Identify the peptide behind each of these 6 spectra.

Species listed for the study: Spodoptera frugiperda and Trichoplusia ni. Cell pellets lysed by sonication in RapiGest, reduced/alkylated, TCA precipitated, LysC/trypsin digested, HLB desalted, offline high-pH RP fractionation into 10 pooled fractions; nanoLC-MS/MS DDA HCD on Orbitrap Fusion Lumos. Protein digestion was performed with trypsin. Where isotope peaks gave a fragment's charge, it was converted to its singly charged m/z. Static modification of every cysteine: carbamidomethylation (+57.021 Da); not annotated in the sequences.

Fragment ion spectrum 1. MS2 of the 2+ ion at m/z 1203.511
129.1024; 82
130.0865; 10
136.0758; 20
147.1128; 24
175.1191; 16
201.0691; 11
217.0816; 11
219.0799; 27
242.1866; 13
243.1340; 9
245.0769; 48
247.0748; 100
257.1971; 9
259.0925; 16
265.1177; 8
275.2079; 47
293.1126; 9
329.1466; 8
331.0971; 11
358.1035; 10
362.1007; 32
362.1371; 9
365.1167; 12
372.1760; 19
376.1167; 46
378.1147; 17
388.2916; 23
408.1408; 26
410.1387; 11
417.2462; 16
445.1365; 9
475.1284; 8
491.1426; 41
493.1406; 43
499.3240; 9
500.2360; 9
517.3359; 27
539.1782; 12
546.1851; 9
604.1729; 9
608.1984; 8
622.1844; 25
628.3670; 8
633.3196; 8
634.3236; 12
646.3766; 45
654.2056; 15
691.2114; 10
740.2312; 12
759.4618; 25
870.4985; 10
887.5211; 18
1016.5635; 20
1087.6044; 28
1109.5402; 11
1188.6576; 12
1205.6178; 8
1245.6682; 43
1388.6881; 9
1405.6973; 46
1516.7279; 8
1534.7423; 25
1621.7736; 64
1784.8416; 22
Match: MDMDEYSECGTAEQIEEIKK (prob. 0.99)
Calculated monoisotopic mass: 2405.0073 Da | Backbone bonds with an ion: 18 of 19
Assigned peaks: 147.11 is y1; 275.21 is y2; 388.29 is y3; 517.34 is y4; 646.38 is y5; 759.46 is y6; 887.52 is y7; 1016.56 is y8; 1087.60 is y9; 1188.66 is y10; 1245.67 is y11; 1405.70 is y12; 1534.74 is y13; 1621.77 is y14; 1784.84 is y15; 247.07 is b2; 378.11 is b3; 493.14 is b4; 622.18 is b5; 129.10 is y1-H2O; 130.09 is y1-NH3; 257.20 is y2-H2O; 499.32 is y4-H2O; 628.37 is y5-H2O; 870.50 is y7-NH3; 1516.73 is y13-H2O; 475.13 is b4-H2O; 604.17 is b5-H2O; 219.08 is a2; 217.08 is int SE; 242.19 is int IK; 243.13 is int IE; 245.08 is int DE; 259.09 is int EE; 265.12 is int EY-CO; 293.11 is int EY; 329.15 is int AEQ; 362.10 is int DMD; 372.18 is int IEE; 376.12 is int MDE; 408.14 is int DEY; 491.14 is int DMDE; 500.24 is int EQIE; 539.18 is int MDEY; 136.08 is immonium Y

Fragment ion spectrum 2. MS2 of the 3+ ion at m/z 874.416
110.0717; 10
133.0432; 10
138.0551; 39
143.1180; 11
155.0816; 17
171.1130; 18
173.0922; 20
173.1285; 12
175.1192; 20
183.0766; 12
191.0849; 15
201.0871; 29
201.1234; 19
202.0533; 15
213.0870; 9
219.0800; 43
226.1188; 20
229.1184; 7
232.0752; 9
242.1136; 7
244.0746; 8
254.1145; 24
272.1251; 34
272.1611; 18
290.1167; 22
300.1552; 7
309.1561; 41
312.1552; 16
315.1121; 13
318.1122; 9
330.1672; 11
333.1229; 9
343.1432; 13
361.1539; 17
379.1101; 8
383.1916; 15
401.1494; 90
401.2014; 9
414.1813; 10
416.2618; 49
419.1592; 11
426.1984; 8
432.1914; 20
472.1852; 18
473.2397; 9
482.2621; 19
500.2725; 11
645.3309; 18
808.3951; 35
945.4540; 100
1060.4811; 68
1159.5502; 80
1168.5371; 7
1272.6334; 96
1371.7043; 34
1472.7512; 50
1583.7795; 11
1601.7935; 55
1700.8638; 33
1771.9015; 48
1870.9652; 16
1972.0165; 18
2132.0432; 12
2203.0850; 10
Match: EAAM(ox)ACTVAVETVIVDHYNDQLR (prob. 0.99)
Calculated monoisotopic mass: 2620.2261 Da | Backbone bonds with an ion: 19 of 22
Assigned peaks: 175.12 is y1; 416.26 is y3; 645.33 is y5; 808.40 is y6; 945.45 is y7; 1060.48 is y8; 1159.55 is y9; 1272.63 is y10; 1371.70 is y11; 1472.75 is y12; 1601.79 is y13; 1700.86 is y14; 1771.90 is y15; 1870.97 is y16; 1972.02 is y17; 2132.04 is y18; 2203.09 is y19; 201.09 is b2; 272.13 is b3; 419.16 is b4; 1583.78 is y13-H2O; 183.08 is b2-H2O; 254.11 is b3-H2O; 401.15 is b4-H2O; 426.20 is b5-CH4SO; 472.19 is b5-H2O; 173.09 is a2; 143.12 is int VA-CO; 171.11 is int VA; 173.13 is int TV-CO; 191.08 is int AM(ox)-CO; 201.12 is int TV; 219.08 is int AM(ox); 229.12 is int VE; 232.08 is int AC; 272.16 is int TVA; 290.12 is int AAM(ox); 300.16 is int AVE; 312.16 is int VET-H2O; 315.11 is int ACT-H2O; 330.17 is int VET; 333.12 is int ACT; 343.14 is int CTV-H2O; 361.15 is int CTV; 379.11 is int M(ox)AC; 401.20 is int AVET; 432.19 is int ACTV; 110.07 is immonium H; 133.04 is immonium C(cam)

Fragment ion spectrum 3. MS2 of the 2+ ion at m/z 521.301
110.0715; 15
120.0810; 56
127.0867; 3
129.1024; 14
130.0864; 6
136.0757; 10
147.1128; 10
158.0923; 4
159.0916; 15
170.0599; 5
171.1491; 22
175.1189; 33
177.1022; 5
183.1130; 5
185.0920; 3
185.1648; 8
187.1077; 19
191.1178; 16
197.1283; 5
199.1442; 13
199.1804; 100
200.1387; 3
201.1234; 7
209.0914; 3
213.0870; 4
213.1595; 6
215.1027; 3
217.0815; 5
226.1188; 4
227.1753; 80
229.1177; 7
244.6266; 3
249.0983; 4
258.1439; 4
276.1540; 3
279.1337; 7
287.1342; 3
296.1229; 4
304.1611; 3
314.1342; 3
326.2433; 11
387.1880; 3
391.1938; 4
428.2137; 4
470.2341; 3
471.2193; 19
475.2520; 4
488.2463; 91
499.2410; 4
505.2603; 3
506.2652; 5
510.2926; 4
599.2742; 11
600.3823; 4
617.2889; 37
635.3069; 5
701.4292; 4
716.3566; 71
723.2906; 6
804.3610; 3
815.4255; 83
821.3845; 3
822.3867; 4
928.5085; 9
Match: LLVVEPSER (prob. 0.99)
Calculated monoisotopic mass: 1040.5866 Da | Backbone bonds with an ion: 8 of 8
Assigned peaks: 175.12 is y1; 304.16 is y2; 391.19 is y3; 488.25 is y4; 244.63 is y4++; 617.29 is y5; 716.36 is y6; 815.43 is y7; 928.51 is y8; 227.18 is b2; 326.24 is b3; 158.09 is y1-NH3; 287.13 is y2-NH3; 470.23 is y4-H2O; 471.22 is y4-NH3; 599.27 is y5-H2O; 199.18 is a2; 171.15 is int VV-CO; 185.09 is int PS; 185.16 is int LV-CO; 199.14 is int VV; 201.12 is int VE-CO; 213.16 is int LV; 217.08 is int SE; 229.12 is int VE; 296.12 is int EPS-H2O; 314.13 is int EPS

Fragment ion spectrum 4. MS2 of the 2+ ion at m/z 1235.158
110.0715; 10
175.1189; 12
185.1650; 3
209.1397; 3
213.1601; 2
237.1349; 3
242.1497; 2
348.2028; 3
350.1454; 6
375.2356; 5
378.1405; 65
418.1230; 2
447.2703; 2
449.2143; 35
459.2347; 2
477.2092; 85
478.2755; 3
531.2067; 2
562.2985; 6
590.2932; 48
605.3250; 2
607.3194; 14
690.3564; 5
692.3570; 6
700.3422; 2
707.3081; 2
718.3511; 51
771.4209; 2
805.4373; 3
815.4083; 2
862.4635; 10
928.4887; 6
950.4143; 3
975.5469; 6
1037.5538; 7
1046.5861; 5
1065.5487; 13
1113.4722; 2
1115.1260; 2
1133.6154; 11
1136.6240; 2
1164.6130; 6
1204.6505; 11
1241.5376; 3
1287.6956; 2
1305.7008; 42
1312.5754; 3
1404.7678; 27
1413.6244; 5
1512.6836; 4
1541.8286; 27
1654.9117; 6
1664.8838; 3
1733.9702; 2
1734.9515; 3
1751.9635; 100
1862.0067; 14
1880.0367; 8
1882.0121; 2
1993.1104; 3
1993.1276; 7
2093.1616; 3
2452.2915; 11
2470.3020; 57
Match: (pyro)-QEHVLQPLHVTASALGLSTETVR (prob. 0.99)
Calculated monoisotopic mass: 2468.3023 Da | Backbone bonds with an ion: 19 of 22
Assigned peaks: 175.12 is y1; 375.24 is y3; 605.33 is y5; 692.36 is y6; 805.44 is y7; 862.46 is y8; 975.55 is y9; 1046.59 is y10; 1133.62 is y11; 1204.65 is y12; 1305.70 is y13; 1404.77 is y14; 1541.83 is y15; 771.42 is y15++; 1654.91 is y16; 1751.96 is y17; 1880.04 is y18; 1993.11 is y19; 1115.13 is y21++; 378.14 is b3; 477.21 is b4; 590.29 is b5; 718.35 is b6; 815.41 is b7; 928.49 is b8; 1065.55 is b9; 1164.61 is b10; 1664.88 is b16; 1287.70 is y13-H2O; 1734.95 is y17-NH3; 1862.01 is y18-H2O; 700.34 is b6-H2O; 350.15 is a3; 449.21 is a4; 562.30 is a5; 690.36 is a6; 1037.55 is a9; 1136.62 is a10; 185.17 is int VL-CO; 209.14 is int HV-CO; 213.16 is int VL; 237.13 is int HV; 242.15 is int LQ; 348.20 is int PLH; 447.27 is int PLHV; 478.28 is int HVLQ; 110.07 is immonium H

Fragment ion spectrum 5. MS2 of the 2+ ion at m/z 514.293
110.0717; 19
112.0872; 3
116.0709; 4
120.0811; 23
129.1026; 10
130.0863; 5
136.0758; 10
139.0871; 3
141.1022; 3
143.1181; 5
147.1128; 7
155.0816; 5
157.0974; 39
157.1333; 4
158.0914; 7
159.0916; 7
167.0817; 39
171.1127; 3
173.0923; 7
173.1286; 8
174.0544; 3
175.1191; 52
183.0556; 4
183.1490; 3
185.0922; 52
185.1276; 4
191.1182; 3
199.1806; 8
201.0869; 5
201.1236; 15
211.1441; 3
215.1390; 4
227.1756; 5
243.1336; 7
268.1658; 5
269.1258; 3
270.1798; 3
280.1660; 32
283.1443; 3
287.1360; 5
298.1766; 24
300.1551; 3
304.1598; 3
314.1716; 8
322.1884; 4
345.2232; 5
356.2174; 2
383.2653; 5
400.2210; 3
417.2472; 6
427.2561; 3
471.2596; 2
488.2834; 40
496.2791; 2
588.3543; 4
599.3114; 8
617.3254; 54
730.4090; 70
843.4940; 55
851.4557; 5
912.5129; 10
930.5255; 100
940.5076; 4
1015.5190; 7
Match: PSLLEALER (prob. 0.99)
Calculated monoisotopic mass: 1026.5710 Da | Backbone bonds with an ion: 8 of 8
Assigned peaks: 175.12 is y1; 304.16 is y2; 417.25 is y3; 488.28 is y4; 617.33 is y5; 730.41 is y6; 843.49 is y7; 930.53 is y8; 185.09 is b2; 298.18 is b3; 158.09 is y1-NH3; 287.14 is y2-NH3; 400.22 is y3-NH3; 471.26 is y4-NH3; 599.31 is y5-H2O; 912.51 is y8-H2O; 167.08 is b2-H2O; 280.17 is b3-H2O; 157.10 is a2; 270.18 is a3; 157.13 is int AL-CO; 173.09 is int EA-CO; 173.13 is int SL-CO; 185.13 is int AL; 199.18 is int LL-CO; 201.09 is int EA; 201.12 is int SL; 215.14 is int LE-CO; 227.18 is int LL; 243.13 is int LE; 314.17 is int LEA; 356.22 is int LLE; 427.26 is int LLEA; 112.09 is immonium R-NH3

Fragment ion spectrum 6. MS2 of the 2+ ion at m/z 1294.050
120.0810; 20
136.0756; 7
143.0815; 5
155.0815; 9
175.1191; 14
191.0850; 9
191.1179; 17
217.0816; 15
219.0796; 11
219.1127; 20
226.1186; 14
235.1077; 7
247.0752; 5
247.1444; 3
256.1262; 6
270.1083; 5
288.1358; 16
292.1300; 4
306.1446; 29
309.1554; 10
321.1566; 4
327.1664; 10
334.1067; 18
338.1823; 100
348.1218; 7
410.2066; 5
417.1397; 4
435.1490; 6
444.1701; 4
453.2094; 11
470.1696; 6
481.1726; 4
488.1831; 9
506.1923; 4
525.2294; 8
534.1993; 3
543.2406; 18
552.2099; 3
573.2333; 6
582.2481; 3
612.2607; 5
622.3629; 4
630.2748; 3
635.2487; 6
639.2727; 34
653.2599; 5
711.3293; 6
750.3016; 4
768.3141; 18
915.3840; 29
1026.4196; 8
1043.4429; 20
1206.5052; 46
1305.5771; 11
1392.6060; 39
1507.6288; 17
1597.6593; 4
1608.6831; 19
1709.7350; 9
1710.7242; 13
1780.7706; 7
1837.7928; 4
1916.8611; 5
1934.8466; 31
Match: AFSMDTPGATTDSVYQFEGEDYR (prob. 0.99)
Calculated monoisotopic mass: 2586.0857 Da | Backbone bonds with an ion: 20 of 22
Assigned peaks: 175.12 is y1; 338.18 is y2; 453.21 is y3; 582.25 is y4; 639.27 is y5; 768.31 is y6; 915.38 is y7; 1043.44 is y8; 1206.51 is y9; 1305.58 is y10; 1392.61 is y11; 1507.63 is y12; 1608.68 is y13; 1709.74 is y14; 1780.77 is y15; 1837.79 is y16; 1934.85 is y17; 219.11 is b2; 306.14 is b3; 552.21 is b5; 653.26 is b6; 321.16 is y2-NH3; 1026.42 is y8-NH3; 288.14 is b3-H2O; 534.20 is b5-H2O; 635.25 is b6-H2O; 191.12 is a2; 155.08 is int PG; 191.09 is int SM-CO; 217.08 is int DT; 219.08 is int SM; 226.12 is int PGA; 235.11 is int FS; 247.08 is int MD; 292.13 is int YQ; 327.17 is int TPGA; 334.11 is int SMD; 348.12 is int MDT; 481.17 is int FSMD; 543.24 is int PGATTD; 120.08 is immonium F; 136.08 is immonium Y; 1710.72 is y14 isotope